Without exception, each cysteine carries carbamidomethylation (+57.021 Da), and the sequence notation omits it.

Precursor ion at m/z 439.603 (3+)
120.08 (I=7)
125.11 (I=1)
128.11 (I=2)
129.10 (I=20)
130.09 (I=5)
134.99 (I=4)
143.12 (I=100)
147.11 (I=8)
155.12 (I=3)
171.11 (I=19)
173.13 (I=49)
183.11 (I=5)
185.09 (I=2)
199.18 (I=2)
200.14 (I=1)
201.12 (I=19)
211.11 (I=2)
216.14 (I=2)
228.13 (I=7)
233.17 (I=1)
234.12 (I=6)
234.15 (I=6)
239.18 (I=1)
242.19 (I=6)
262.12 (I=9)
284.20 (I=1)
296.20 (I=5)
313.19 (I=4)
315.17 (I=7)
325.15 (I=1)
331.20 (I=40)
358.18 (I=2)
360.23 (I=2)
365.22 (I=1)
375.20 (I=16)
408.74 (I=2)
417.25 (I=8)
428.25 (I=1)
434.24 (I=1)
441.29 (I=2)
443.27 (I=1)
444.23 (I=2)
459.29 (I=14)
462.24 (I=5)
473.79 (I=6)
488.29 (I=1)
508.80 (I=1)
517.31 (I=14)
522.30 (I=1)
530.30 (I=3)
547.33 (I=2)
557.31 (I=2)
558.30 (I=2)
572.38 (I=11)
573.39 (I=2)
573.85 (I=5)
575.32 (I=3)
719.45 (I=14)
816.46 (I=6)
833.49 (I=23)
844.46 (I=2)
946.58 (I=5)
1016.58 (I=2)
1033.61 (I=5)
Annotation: y1+ 147.11 | y2+ 234.15 | y3+ 331.20 | y4+ 459.29 | y5+ 572.38 | y6+ 719.45 | y6++ 360.23 | y7+ 833.49 | y7++ 417.25 | y8+ 946.58 | y8++ 473.79 | y9+ 1033.61 | y9++ 517.31 | y10++ 573.85 | b2+ 171.11 | b3+ 284.20 | y1-H2O+ 129.10 | y1-NH3+ 130.09 | y2-H2O+ 216.14 | y3-H2O+ 313.19 | y4-H2O+ 441.29 | y7-NH3+ 816.46 | y7-NH3++ 408.74 | y9-NH3+ 1016.58 | y9-NH3++ 508.80 | a2+ 143.12 | LS-CO internal 173.13 | LS-H2O internal 183.11 | PS internal 185.09 | LN-CO internal 200.14 | LS internal 201.12 | LN internal 228.13 | NF-CO internal 234.12 | LK internal 242.19 | NF internal 262.12 | SLN internal 315.17 | LNF internal 375.20 | LSLN internal 428.25 | SLNF internal 462.24 | LNFL internal 488.29 | F immonium 120.08
Plausible peptides:
- GLLSLNFLKPSK | 0.99
Molecular formula: C62H105N15O16; Matched intensity: 91%; Bond coverage: 10 of 11; From protein: ATP-dependent RNA helicase DBP5 (DBP5, Q4HY71); Measured neutral mass: 1315.787 Da

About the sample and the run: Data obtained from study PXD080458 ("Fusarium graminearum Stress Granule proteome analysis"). organism=Fusarium graminearum. Proteolytic enzyme: trypsin. MS/MS acquired on Q Exactive.